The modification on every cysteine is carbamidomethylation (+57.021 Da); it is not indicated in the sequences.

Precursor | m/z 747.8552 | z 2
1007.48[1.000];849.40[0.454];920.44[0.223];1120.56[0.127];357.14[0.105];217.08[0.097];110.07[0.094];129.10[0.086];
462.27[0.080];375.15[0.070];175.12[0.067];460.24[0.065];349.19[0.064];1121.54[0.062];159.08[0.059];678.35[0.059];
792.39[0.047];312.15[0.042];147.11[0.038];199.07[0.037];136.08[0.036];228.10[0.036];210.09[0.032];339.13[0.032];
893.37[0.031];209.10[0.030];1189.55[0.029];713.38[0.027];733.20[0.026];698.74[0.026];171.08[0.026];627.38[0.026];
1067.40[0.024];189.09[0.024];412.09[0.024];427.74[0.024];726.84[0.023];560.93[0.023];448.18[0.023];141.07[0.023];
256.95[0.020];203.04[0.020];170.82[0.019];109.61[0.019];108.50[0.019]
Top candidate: GTSEISAGNTDLSSR, confident
Modifications: none; Molecular formula: C58H99N19O27; Mass error: +0.0 ppm; Explained intensity: 74%; Bonds covered: 10 of 14; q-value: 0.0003
Annotated peaks:
141.07  b2-H2O
159.08  b2
171.08  int(TS-H2O)
175.12  y1
189.09  int(TS)
199.07  int(SE-H2O)
217.08  int(SE)
228.10  b3-H2O
349.19  y3
357.14  b4-H2O
375.15  b4
462.27  y4
678.35  y6
792.39  y7
849.40  y8
920.44  y9
1007.48  y10
1120.56  y11

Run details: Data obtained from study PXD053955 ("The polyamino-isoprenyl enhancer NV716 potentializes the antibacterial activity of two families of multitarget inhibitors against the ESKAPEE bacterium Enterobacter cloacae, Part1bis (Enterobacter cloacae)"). Organism: Enterobacter cloacae. Cells treated overnight with probe plus NV716 were bead-lysed, clicked to desthiobiotin-PEG3-azide and enriched on streptavidin. Proteins ran briefly into a NuPAGE gel and were trypsin digested. LC-MS/MS ran on a Q Exactive Plus with HCD, label-free quantification. Sample details: strain: ATCC 23355; material: cell lysate; extract: streptavidin enrichment of click-labelled proteins. Digestion was done with trypsin. Run on Q Exactive Plus. Multiply charged fragments may be listed at their singly charged m/z, since the data were charge-deconvoluted.